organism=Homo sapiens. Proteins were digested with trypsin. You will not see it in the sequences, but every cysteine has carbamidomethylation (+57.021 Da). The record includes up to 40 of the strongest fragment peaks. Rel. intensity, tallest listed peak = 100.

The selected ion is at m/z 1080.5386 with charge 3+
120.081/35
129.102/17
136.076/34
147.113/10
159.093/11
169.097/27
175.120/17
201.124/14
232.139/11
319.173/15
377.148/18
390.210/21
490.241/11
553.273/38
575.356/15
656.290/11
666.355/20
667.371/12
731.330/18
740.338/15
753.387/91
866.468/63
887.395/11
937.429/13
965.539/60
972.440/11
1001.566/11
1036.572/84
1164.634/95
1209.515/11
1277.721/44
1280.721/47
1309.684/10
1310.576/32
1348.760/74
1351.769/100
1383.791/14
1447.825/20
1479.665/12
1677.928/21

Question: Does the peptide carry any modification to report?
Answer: Modified: yes (oxidation on M1).

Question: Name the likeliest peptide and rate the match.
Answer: M(+15.99)TQIMFEAFNTPAMYVAIQAVLSLYASGR
Conf.: 95%

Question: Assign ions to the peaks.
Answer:
| m/z | ion |
|---|---|
| 120.081 | imm. F |
| 136.076 | imm. Y |
| 169.097 | internal PA |
| 175.120 | y1 |
| 201.124 | internal LS |
| 232.139 | y2 |
| 319.173 | y3 |
| 377.148 | b3 |
| 390.210 | y4 |
| 553.273 | y5 |
| 666.355 | y6 |
| 753.387 | y7 |
| 866.468 | y8 |
| 965.539 | y9 |
| 1036.572 | y10 |
| 1164.634 | y11 |
| 1277.721 | y12 |
| 1348.760 | y13 |
| 1447.825 | y14 |

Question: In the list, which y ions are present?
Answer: y1, y2, y3, y4, y5, y6, y7, y8, y9, y10, y11, y12, y13 and y14.